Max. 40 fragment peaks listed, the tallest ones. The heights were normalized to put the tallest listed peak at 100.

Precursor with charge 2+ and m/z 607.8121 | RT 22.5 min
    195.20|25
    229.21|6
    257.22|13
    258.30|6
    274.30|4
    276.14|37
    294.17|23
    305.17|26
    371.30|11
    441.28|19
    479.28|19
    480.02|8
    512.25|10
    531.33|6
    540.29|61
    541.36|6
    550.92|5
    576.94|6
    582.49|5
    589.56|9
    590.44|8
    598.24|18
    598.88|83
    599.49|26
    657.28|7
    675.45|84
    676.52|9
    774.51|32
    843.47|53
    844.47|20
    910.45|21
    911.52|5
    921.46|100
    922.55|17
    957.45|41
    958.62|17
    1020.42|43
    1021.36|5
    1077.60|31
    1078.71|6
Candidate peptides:
#1 HGVFVPSADGTK, 99%
PTMs: none; Backbone bonds with an ion: 6 of 11; Observed mass: 1213.610 Da
Identified fragments:
305.17	y3
675.45	y7
774.51	y8
921.46	y9
1020.42	y10
1077.60	y11
195.20	b2
294.17	b3
441.28	b4
540.29	b5
910.45	b9
657.28	y7-H2O
276.14	b3-H2O
512.25	a5
598.88	precursor-H2O^2+
541.36	b5 iso1
676.52	y7 iso1
911.52	b9 iso1
922.55	y9 iso1
1021.36	y10 iso1
1078.71	y11 iso1

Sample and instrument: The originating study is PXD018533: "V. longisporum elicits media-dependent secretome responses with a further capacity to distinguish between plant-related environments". The sample under study is from Verticillium longisporum. Experimental condition: strain: Vl43; material: culture supernatant (exoproteome); medium: simulated xylem medium; time: 4 days in test medium after 4 days pre-culture. Proteolytic enzyme: trypsin. Mass spectrometer LTQ Orbitrap Velos, fragmentation CID. Fragment masses are of low resolution, good to about 0.5 m/z.